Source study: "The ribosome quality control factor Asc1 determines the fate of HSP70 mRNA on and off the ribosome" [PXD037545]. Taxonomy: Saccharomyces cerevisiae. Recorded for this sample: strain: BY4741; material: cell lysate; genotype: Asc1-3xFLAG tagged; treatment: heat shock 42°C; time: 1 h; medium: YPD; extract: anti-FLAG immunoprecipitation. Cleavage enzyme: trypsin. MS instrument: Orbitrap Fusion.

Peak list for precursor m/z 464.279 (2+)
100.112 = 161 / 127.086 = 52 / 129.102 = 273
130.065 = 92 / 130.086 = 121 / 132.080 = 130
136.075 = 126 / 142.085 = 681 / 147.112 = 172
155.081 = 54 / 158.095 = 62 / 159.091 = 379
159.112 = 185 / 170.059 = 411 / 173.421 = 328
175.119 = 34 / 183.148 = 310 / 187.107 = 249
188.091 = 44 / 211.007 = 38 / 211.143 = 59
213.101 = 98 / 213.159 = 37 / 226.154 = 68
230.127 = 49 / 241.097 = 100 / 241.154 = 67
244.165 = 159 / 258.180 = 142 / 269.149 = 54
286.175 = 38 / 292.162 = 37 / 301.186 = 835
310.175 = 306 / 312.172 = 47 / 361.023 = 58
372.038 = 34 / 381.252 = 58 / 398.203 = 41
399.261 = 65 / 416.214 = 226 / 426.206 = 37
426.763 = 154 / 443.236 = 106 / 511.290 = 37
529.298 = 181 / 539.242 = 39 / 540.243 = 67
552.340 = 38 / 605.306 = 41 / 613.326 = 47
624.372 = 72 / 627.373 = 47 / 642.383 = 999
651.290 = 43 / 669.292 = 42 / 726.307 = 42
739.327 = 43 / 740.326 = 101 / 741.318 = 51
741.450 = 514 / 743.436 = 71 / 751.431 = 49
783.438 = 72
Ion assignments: 147.112 is y1 +K, 244.165 is y2 +P, 301.186 is y3 +G, 416.214 is y4 +D, 529.298 is y5 +I, 642.383 is y6 +L, 741.450 is y7 +V, 286.175 is b2 +K[Carboxymethyl]V, 399.261 is b3 +L, 627.373 is b5 +ID, 129.102 is y1-H2O, 130.086 is y1-NH3, 226.154 is y2-H2O, 398.203 is y4-H2O, 511.290 is y5-H2O, 624.372 is y6-H2O, 269.149 is b2-NH3, 381.252 is b3-H2O, 159.112 is a1, 258.180 is a2, 127.086 is internal-GP-CO, 155.081 is internal-GP, 213.159 is internal-VL
Best hit: K[Carboxymethyl]VLIDGPK [moderate]
Observed mass: 926.543 Da